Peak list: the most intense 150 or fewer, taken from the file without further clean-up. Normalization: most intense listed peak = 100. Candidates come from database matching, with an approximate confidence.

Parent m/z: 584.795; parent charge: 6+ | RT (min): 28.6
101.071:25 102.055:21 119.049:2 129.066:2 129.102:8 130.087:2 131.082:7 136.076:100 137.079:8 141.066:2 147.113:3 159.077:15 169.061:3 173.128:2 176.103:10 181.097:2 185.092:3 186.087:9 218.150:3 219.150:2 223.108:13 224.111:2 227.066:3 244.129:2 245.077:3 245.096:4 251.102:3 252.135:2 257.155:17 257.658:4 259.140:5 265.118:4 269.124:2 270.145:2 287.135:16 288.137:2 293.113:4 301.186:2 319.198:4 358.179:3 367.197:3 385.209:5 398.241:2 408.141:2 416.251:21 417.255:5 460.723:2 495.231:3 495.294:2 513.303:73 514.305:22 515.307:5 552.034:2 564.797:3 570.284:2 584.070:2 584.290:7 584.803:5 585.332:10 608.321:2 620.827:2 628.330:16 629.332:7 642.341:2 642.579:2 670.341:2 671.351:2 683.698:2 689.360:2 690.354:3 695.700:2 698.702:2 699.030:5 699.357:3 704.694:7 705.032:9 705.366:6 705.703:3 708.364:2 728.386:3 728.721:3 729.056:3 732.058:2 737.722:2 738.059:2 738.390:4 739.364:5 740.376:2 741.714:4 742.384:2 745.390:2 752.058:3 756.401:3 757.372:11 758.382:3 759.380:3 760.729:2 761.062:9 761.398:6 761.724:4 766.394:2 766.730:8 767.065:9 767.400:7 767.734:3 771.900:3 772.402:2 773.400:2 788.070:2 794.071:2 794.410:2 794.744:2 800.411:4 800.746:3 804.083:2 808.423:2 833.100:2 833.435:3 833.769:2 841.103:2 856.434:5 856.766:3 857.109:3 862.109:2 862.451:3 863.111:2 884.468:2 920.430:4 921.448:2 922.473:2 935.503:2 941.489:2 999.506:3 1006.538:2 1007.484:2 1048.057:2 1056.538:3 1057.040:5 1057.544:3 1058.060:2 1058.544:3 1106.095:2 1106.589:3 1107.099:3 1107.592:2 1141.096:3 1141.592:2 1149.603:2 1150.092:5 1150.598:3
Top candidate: TGQPM(ox)IHIYLDKETGKPKGDATVSYEDPPTAK (0.90)
Molecular formula: C154H243N39O52S
Backbone bonds with an ion: 12 of 31
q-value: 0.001
Source protein: RNA-binding protein EWS (EWSR1, Q01844)
Taxon: Homo sapiens
Ions assigned: y1 147.113, y2 218.150, y3 319.198, y4 416.251, y5 513.303, y5++ 257.155, y6 628.330, y7 757.372, y8 920.430, y8++ 460.723, b2 159.077, b3 287.135, b21+++ 766.394, b23+++ 833.100, b24+++ 862.109, y1-H2O 129.102, y1-NH3 130.087, y3-H2O 301.186, y4-H2O 398.241, y5-H2O 495.294, y7-H2O 739.364, y9-H2O++ 495.231, b2-H2O 141.066, b3-H2O 269.124, a2 131.082, a3 259.140, int. GQ 186.087, int. SY-CO 223.108, int. ED-H2O 227.066, int. DK 244.129, int. ED 245.077, int. PM(ox) 245.096, int. SY 251.102, int. PTA-H2O 252.135, int. YE-CO 265.118, int. PTA 270.145, int. YE 293.113, int. PM(ox)I 358.179, int. PPTA 367.197, int. YED 408.141, int. PKGDAT 570.284, int. PM(ox)IHI 608.321, immonium Q 101.071, immonium E 102.055, immonium Y 136.076, immonium Y 13C 137.079, int. SY-CO 13C 224.111, y5++ 13C 257.658, b3 13C 288.137, y4 13C 417.255, y5 13C 514.305, y5 13C2 515.307, y6 13C 629.332, y7 13C 758.382, y7 13C2 759.380, b23+++ 13C 833.435, b23+++ 13C2 833.769, b24+++ 13C 862.451

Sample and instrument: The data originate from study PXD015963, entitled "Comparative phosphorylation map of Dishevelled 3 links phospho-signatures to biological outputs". The sample was obtained from Homo sapiens. The study maps phosphorylation of human DVL3 induced by eight kinases (CK1ε, NEK2, PLK1, CK2α, RIPK4, PKCδ, TTBK2, Aurora A) to link phospho-signatures to function. FLAG-DVL3 was overexpressed in HEK293T cells alone (two controls per experiment) or with one kinase in three independent experiments. Immunoprecipitated DVL3 was analysed both unenriched (site occupancy) and after TiO2 phosphopeptide enrichment. Sample details: strain: HEK293T; material: cells, anti-FLAG immunoprecipitate (DVL3 gel band); genotype: FLAG-DVL3 overexpression; treatment: Aurora A co-expression; extract: unenriched digest. Digest: trypsin. Instrument and fragmentation method: LTQ Orbitrap Elite, HCD.